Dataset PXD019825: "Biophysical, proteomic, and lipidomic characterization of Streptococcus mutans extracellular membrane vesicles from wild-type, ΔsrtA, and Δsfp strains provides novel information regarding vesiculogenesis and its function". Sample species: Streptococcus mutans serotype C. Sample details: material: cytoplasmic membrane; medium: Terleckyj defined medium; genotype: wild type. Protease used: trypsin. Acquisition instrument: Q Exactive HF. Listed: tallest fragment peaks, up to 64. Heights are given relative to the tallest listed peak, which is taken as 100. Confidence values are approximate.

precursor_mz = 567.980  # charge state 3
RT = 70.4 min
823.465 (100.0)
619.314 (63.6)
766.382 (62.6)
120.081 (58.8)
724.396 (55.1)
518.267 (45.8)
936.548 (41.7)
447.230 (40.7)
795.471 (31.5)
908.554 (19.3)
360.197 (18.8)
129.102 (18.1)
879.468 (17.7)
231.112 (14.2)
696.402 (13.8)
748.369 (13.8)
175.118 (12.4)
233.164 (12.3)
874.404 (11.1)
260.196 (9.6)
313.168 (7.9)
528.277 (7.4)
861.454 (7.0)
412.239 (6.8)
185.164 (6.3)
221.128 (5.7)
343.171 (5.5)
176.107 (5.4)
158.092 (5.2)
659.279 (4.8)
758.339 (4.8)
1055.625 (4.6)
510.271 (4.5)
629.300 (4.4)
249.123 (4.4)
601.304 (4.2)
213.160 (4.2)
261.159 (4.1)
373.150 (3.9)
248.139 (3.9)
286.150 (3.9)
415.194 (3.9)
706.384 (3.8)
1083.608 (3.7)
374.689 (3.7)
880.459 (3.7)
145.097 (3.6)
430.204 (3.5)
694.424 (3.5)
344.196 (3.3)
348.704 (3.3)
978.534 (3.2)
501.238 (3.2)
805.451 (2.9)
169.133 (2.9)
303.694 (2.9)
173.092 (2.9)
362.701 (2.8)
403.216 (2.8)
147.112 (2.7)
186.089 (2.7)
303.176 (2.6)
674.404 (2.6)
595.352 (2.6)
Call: EERLPVVIFTASGGAR [high, 99%]
Intensity explained: 88% | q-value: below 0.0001 | Protein: Acetyl-coenzyme A carboxylase carboxyl transferase subunit beta (accD, A0AAX1K383) | Location: 158-173 | Organism: Streptococcus mutans | Precursor neutral mass: 1700.918 Da | Order not fixed by the main ion series: E1-R3, G14-A15
Labelled peaks:
823.465 (100.0) = b7
619.314 (63.6) = y7
766.382 (62.6) = y8
120.081 (58.8) = imm F
724.396 (55.1) = b6
518.267 (45.8) = y6
936.548 (41.7) = b8
447.230 (40.7) = y5
795.471 (31.5) = a7
908.554 (19.3) = a8
360.197 (18.8) = y4
129.102 (18.1) = ?
879.468 (17.7) = y9
231.112 (14.2) = internal-FT-H2O
696.402 (13.8) = a6
748.369 (13.8) = y8-H2O
175.118 (12.4) = y1
233.164 (12.3) = internal-IF-CO
874.404 (11.1) = ?
260.196 (9.6) = ?
313.168 (7.9) = b5^2+
528.277 (7.4) = b4
861.454 (7.0) = y9-H2O
412.239 (6.8) = b7^2+
185.164 (6.3) = internal-VI-CO
221.128 (5.7) = internal-FT-CO
343.171 (5.5) = y4-NH3
176.107 (5.4) = ?
158.092 (5.2) = y1-NH3
659.279 (4.8) = ?
758.339 (4.8) = ?
1055.625 (4.6) = a9
510.271 (4.5) = b4-H2O
629.300 (4.4) = ?
249.123 (4.4) = internal-FT
601.304 (4.2) = y7-H2O
213.160 (4.2) = internal-VI
261.159 (4.1) = internal-IF
373.150 (3.9) = ?
248.139 (3.9) = ?
286.150 (3.9) = y3-NH3
415.194 (3.9) = b3
706.384 (3.8) = b6-H2O
1083.608 (3.7) = b9
374.689 (3.7) = y8-H2O^2+
880.459 (3.7) = ?
145.097 (3.6) = internal-TA-CO
430.204 (3.5) = y5-NH3
694.424 (3.5) = ?
344.196 (3.3) = ?
348.704 (3.3) = ?
978.534 (3.2) = y10
501.238 (3.2) = y6-NH3
805.451 (2.9) = b7-H2O
169.133 (2.9) = ?
303.694 (2.9) = ?
173.092 (2.9) = internal-TA
362.701 (2.8) = b6^2+
403.216 (2.8) = ?
147.112 (2.7) = ?
186.089 (2.7) = ?
303.176 (2.6) = y3
674.404 (2.6) = ?
595.352 (2.6) = ?